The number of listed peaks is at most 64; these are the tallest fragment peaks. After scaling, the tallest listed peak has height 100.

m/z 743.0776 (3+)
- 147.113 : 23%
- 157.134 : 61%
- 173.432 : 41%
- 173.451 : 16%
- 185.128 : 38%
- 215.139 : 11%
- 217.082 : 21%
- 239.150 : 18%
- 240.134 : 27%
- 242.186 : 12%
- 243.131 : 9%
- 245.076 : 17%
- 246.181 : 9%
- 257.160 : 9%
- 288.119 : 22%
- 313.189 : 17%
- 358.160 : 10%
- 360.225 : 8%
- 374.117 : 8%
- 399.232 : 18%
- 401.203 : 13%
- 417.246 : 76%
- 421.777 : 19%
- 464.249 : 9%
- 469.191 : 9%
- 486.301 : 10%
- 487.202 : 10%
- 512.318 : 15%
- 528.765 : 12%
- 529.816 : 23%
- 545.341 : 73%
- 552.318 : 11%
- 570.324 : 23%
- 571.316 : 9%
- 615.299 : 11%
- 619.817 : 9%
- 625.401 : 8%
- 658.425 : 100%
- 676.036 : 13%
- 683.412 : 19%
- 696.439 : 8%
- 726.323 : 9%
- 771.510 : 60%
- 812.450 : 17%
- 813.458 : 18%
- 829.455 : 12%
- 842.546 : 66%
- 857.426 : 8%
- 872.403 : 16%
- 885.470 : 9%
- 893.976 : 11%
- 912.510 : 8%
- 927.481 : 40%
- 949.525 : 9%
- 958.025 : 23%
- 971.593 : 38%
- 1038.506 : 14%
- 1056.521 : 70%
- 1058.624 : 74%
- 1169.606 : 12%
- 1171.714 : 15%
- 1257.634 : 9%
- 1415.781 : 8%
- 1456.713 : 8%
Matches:
  ALQKELEDELSEAILKGNVK [confident, 99%]
Modifications: none; Chemical formula: C97H167N25O34; Matched intensity: 82%; Protein: Class III stress response-related ATPase, AAA+ superfamily (clpC, Q18CA9); Organism: Clostridioides difficile
Assigned peaks:
- 147.113 : 23% <y1>
- 157.134 : 61% <a2>
- 173.432 : 41% <n/a>
- 173.451 : 16% <n/a>
- 185.128 : 38% <b2>
- 215.139 : 11% <n/a>
- 217.082 : 21% <internal SE>
- 239.150 : 18% <n/a>
- 240.134 : 27% <n/a>
- 242.186 : 12% <internal LK>
- 243.131 : 9% <n/a>
- 245.076 : 17% <internal ED>
- 246.181 : 9% <y2>
- 257.160 : 9% <internal QK>
- 288.119 : 22% <internal SEA>
- 313.189 : 17% <b3>
- 358.160 : 10% <internal LED>
- 360.225 : 8% <y3>
- 374.117 : 8% <internal EDE>
- 399.232 : 18% <y4-H2O>
- 401.203 : 13% <internal LSEA>
- 417.246 : 76% <y4>
- 421.777 : 19% <y8 2+>
- 464.249 : 9% <n/a>
- 469.191 : 9% <n/a>
- 486.301 : 10% <y9 2+>
- 487.202 : 10% <internal ELED>
- 512.318 : 15% <n/a>
- 528.765 : 12% <b9 2+>
- 529.816 : 23% <y10 2+>
- 545.341 : 73% <y5>
- 552.318 : 11% <b5-H2O>
- 570.324 : 23% <b5>
- 571.316 : 9% <n/a>
- 615.299 : 11% <n/a>
- 619.817 : 9% <b11-H2O 2+>
- 625.401 : 8% <n/a>
- 658.425 : 100% <y6>
- 676.036 : 13% <n/a>
- 683.412 : 19% <b6>
- 696.439 : 8% <n/a>
- 726.323 : 9% <n/a>
- 771.510 : 60% <y7>
- 812.450 : 17% <b7>
- 813.458 : 18% <b7 M+1>
- 829.455 : 12% <y15 2+>
- 842.546 : 66% <y8>
- 857.426 : 8% <n/a>
- 872.403 : 16% <n/a>
- 885.470 : 9% <y16-NH3 2+>
- 893.976 : 11% <y16 2+>
- 912.510 : 8% <n/a>
- 927.481 : 40% <b8>
- 949.525 : 9% <n/a>
- 958.025 : 23% <y17 2+>
- 971.593 : 38% <y9>
- 1038.506 : 14% <b9-H2O>
- 1056.521 : 70% <b9>
- 1058.624 : 74% <y10>
- 1169.606 : 12% <b10>
- 1171.714 : 15% <y11>
- 1257.634 : 9% <n/a>
- 1415.781 : 8% <y13>
- 1456.713 : 8% <b13>

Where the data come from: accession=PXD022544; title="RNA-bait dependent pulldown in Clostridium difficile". Sample organism: Clostridioides difficile 630. Sample details: strain: 630; material: cell lysate; extract: RNA-bait pull-down eluate (streptavidin beads). The proteins were cleaved with trypsin. Setup: Orbitrap Fusion, HCD.